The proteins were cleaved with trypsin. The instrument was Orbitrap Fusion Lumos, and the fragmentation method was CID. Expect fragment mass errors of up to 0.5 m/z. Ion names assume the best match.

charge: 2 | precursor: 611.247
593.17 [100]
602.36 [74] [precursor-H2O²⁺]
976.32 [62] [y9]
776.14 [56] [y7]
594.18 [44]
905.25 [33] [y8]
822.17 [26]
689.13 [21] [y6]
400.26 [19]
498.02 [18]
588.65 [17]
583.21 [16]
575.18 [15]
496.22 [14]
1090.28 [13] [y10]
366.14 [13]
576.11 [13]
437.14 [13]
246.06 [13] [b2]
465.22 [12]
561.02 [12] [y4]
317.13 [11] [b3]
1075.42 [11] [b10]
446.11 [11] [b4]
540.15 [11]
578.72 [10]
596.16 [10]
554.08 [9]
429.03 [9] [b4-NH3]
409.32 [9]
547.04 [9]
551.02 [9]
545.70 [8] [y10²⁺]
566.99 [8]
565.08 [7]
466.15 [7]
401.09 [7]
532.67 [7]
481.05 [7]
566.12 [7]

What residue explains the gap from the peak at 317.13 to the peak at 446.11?
The spacing of 128.98 matches glutamate (E), whose residue mass is 129.04.

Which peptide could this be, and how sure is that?
MNAESGAC(nem)ADK, 0.99

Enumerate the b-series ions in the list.
b2, b3, b4 and b10.

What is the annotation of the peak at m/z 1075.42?
m/z 1075.42: b10, the first 10 residues (MNAESGACAD), charge 1+.

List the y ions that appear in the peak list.
y4, y6, y7, y8, y9 and y10.